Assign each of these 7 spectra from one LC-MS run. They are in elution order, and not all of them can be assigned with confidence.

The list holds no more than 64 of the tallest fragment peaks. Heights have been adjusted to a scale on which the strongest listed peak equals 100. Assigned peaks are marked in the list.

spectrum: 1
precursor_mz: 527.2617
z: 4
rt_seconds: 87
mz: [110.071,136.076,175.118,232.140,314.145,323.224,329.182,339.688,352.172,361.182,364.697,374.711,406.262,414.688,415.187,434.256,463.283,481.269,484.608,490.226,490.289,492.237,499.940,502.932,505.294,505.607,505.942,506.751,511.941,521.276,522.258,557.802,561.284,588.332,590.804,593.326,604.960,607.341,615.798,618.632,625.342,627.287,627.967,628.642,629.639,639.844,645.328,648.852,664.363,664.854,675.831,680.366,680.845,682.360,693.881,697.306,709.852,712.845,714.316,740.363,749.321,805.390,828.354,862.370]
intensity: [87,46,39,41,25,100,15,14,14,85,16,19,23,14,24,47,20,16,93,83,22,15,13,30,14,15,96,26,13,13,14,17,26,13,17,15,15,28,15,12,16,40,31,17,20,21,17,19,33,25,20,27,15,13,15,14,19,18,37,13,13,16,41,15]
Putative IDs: none found
Measured neutral mass: 2105.018 Da

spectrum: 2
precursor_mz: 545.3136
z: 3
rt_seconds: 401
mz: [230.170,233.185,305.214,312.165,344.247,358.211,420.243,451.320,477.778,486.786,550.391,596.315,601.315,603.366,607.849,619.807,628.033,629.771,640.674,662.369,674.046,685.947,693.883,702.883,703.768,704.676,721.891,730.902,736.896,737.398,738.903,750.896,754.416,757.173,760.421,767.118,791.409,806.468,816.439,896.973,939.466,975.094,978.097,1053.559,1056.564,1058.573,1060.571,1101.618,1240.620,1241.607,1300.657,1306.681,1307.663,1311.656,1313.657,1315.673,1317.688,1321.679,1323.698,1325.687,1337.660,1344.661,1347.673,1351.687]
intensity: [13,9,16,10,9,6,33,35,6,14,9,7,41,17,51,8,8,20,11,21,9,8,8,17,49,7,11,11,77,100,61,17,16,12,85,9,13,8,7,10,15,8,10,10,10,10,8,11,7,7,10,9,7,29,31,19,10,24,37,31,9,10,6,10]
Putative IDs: no peptide assigned
Measured neutral mass: 1632.919 Da

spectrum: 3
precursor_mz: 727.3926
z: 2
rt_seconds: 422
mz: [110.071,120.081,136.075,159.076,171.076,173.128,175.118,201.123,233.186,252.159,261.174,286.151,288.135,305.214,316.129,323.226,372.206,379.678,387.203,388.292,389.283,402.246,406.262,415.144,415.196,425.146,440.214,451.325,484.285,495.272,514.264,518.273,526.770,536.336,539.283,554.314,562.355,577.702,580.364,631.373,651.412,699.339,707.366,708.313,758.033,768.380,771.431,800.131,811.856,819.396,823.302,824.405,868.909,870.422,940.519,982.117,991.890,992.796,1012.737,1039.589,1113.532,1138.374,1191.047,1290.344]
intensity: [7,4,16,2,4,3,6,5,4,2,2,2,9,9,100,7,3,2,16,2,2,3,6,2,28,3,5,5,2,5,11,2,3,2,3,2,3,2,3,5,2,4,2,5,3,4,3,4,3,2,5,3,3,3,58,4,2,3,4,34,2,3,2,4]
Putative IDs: none found
Measured neutral mass: 1452.771 Da

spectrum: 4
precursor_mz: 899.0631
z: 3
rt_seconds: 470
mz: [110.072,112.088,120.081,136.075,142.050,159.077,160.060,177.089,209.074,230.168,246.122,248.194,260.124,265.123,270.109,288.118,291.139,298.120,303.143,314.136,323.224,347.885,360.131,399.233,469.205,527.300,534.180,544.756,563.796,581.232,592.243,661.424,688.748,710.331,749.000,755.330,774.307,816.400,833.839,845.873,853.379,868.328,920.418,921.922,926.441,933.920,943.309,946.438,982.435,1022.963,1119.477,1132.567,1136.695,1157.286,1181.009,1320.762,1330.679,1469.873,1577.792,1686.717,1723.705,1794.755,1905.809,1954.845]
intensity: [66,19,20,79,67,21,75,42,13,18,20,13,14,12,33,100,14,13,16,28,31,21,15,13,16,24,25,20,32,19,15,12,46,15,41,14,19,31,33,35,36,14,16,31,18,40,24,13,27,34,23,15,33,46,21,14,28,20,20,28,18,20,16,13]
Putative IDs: no peptide assigned
Measured neutral mass: 2694.167 Da

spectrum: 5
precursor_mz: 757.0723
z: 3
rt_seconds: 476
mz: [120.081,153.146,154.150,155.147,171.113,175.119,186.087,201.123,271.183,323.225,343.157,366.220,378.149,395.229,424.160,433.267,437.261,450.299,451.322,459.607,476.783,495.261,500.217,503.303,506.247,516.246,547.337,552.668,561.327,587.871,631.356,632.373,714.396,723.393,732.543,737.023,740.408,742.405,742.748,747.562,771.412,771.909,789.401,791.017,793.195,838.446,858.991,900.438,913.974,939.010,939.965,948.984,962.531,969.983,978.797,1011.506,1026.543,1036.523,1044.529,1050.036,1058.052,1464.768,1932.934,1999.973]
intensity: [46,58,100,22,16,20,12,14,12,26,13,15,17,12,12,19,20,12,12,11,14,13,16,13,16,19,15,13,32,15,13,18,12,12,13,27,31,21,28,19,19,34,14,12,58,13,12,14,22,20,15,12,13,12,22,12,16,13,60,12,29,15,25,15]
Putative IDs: none found
Measured neutral mass: 2268.195 Da

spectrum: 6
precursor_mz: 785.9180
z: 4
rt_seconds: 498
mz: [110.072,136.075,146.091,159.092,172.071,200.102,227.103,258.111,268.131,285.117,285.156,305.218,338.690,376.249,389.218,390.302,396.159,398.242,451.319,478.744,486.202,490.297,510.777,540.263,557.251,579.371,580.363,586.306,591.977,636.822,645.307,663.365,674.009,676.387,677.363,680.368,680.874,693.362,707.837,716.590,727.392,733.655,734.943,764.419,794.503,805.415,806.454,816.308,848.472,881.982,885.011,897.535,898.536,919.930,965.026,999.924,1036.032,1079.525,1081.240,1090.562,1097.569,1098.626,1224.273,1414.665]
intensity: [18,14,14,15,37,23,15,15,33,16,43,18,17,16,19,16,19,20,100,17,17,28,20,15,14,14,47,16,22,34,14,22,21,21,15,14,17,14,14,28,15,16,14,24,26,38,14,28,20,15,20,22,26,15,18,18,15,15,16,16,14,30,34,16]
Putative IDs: not identified
Measured neutral mass: 3139.643 Da

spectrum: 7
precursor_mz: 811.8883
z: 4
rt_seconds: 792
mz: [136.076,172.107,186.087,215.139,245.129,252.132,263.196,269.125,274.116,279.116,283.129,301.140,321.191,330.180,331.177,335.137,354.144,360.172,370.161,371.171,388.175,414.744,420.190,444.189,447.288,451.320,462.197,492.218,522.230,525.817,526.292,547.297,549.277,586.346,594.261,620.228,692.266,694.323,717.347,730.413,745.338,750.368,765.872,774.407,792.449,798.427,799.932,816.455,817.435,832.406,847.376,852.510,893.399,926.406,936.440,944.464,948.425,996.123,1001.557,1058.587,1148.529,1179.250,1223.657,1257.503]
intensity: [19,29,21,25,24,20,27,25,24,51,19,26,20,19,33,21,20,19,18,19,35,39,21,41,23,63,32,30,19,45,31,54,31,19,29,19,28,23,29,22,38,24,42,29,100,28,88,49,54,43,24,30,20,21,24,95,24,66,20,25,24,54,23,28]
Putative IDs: no confident match
Measured neutral mass: 3243.524 Da

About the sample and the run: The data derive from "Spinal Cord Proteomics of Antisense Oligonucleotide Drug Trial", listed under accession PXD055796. Organism: Homo sapiens. The sample: run type: fraction series; material: spinal cord tissue; extract: high-pH reversed-phase peptide fraction; fraction: 62. The digestion used trypsin. Instrument and fragmentation method: Orbitrap Astral, HCD.